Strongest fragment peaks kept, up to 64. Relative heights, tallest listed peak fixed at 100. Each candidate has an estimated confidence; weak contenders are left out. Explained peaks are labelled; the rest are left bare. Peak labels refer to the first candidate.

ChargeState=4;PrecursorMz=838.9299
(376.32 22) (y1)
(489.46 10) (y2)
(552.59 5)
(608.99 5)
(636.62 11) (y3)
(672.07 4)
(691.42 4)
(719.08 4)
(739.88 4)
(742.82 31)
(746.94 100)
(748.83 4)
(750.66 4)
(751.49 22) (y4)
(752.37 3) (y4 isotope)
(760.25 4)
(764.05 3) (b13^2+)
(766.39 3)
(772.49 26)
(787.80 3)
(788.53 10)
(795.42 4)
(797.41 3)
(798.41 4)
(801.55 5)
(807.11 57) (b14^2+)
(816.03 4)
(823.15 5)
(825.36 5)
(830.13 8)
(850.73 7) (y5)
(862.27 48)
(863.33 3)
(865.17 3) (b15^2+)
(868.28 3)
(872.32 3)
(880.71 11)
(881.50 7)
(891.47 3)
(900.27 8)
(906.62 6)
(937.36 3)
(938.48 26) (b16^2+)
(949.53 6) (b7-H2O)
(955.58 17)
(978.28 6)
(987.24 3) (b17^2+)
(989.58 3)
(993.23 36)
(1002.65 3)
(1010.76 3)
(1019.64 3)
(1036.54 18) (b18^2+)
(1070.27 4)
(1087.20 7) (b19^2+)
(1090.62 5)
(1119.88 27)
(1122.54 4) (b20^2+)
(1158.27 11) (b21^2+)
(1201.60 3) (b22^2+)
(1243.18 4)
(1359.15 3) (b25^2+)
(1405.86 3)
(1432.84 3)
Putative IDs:
#1 [+229.1629]-ELDAAHTGTTGQDSDFPVTAASTVDFLK[+229.1629] [0.99]
PTMs: a TMT 6/10/11-plex tag on the N-terminus and a TMT 6/10/11-plex tag on K28; Elemental formula: C141[13C]8H232N34[15N]2O51; Mass error: +0.9 ppm; Cleavages seen: 15 of 27; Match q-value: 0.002; Taxon: Homo sapiens; Observed mass: 3351.690 Da

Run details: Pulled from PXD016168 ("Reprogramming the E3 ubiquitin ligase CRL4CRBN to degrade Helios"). Biological source: Homo sapiens. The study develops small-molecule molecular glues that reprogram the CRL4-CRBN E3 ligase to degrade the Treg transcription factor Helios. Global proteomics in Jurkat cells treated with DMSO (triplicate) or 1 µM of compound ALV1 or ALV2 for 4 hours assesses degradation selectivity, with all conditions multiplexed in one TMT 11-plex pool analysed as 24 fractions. Conditions of this sample: run type: fraction series; strain: Jurkat; material: cells; health: T-cell acute lymphoblastic leukemia cell line; time: 4 hours; tmt channels: vehicle (DMSO) x3, ALV1 1 µM, ALV2 1 µM; fraction: 11. The protease used was trypsin. These are CID spectra acquired on Orbitrap Fusion Lumos. Fragment masses are of low resolution, good to about 0.5 m/z.